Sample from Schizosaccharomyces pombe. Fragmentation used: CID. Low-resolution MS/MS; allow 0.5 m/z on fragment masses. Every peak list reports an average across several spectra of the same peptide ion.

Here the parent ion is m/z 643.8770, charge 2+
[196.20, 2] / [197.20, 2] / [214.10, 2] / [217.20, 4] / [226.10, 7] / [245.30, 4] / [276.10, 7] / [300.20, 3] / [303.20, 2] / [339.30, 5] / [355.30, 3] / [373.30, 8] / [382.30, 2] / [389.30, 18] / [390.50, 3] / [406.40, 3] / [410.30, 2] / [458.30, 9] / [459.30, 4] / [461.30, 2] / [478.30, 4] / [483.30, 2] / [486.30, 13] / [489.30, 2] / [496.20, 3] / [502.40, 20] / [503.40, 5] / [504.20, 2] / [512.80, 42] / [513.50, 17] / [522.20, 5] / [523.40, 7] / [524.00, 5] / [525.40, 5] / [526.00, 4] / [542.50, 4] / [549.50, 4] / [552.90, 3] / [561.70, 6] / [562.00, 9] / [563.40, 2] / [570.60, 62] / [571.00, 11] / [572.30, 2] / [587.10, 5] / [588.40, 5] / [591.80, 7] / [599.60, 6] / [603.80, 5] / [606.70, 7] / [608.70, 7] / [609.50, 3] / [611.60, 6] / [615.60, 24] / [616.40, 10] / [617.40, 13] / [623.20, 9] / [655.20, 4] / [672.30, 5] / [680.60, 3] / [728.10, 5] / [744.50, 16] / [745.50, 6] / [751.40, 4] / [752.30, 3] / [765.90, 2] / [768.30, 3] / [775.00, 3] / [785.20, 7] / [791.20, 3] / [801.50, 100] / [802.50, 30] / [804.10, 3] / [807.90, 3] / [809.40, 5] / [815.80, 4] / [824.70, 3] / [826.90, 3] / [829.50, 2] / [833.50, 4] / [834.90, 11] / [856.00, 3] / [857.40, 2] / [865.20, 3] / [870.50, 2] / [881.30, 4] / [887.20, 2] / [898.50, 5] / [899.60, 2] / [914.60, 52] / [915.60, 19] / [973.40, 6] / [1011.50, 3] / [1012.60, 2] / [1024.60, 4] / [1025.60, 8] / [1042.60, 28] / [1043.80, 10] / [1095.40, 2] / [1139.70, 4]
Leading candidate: FPQIGELLLTR - confident
Theoretical neutral mass: 1285.7394 Da
Cleavages seen: 8 of 10
From protein: Pre-mRNA-splicing factor cwf22 (cwf22, Q9P6R9)
Position in protein: 187-197
Species: Schizosaccharomyces pombe
Fragment ions: 389.30 y3 | 502.40 y4 | 615.60 y5 | 744.50 y6 | 801.50 y7 | 914.60 y8 | 1042.60 y9 | 1139.70 y10 | 570.60 y10^2 | 245.30 b2 | 373.30 b3 | 486.30 b4 | 672.30 b6 | 898.50 b8 | 1024.60 y9-H2O | 1025.60 y9-NH3 | 512.80 y9-H2O^2 | 355.30 b3-H2O | 525.40 b5-H2O | 217.20 a2 | 458.30 a4 | 503.40 y4 iso1 | 616.40 y5 iso1 | 745.50 y6 iso1 | 802.50 y7 iso1 | 899.60 b8 iso1 | 915.60 y8 iso1